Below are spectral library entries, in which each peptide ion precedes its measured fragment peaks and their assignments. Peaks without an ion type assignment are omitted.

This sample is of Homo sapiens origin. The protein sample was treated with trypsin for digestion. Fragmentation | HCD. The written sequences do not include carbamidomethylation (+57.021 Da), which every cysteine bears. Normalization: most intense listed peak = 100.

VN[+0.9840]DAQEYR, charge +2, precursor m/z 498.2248
101.07/4 = Q immonium
175.12/11 = y1
187.11/12 = a2
200.10/2 = AQ internal
203.07/3 = N[+0.9840]D-CO internal
215.10/13 = b2
231.06/7 = N[+0.9840]D internal
330.13/8 = b3
338.18/19 = y2
467.22/12 = y3
595.28/15 = y4
666.32/35 = y5
781.35/30 = y6
879.35/4 = y7-NH3
896.37/100 = y7
Confidence: 99%